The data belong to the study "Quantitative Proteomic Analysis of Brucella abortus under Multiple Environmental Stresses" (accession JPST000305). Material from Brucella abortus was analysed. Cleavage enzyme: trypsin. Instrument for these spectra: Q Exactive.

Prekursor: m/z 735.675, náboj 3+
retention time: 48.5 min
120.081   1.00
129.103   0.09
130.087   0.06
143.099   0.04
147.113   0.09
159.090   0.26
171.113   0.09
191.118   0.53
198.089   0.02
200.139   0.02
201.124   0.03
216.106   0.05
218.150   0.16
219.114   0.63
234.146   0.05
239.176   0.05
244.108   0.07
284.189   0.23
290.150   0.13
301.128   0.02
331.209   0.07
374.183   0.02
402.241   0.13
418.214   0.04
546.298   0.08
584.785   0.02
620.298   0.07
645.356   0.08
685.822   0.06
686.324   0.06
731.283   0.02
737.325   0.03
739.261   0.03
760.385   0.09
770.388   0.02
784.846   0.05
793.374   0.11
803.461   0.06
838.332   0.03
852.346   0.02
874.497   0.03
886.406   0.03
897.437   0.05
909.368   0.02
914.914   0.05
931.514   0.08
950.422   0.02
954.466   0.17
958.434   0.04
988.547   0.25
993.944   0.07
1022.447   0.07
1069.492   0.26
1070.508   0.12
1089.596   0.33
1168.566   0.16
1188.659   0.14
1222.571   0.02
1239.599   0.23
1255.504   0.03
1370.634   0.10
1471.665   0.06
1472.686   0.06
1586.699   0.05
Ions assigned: 147.113: y1, 218.150: y2, 645.356: y6, 760.385: y7, 897.437: y8, 954.466: y9, 1069.492: y10, 1168.566: y11, 584.785: y11^2, 1239.599: y12, 620.298: y12^2, 1370.634: y13, 685.822: y13^2, 1471.665: y14, 793.374: y15^2, 886.406: y16^2, 914.914: y17^2, 958.434: y18^2, 993.944: y19^2, 219.114: b2, 290.150: b3, 129.103: y1-H2O, 130.087: y1-NH3, 200.139: y2-H2O, 201.124: y2-NH3, 1222.571: y12-NH3, 784.846: y15-NH3^2, 191.118: a2, 244.108: int(GW), 301.128: int(WN), 120.081: F immonium, 159.090: W immonium, 686.324: y13^2 iso1
Best hit: FAASGWNTMAVDGHDQDAIAK (near certain)
Intensity explained: 68% | Protein's organism: Brucella abortus | Neutral mass: 2204.003 Da
Probable second peptide in the scan: VAIVTGGASGIGAAISK, charge 2, m/z 736.43; its peaks: 171.113: b2, 234.146: y2, 803.461: y9, 874.497: y10, 988.547: y12, 1089.596: y13, 1188.659: y14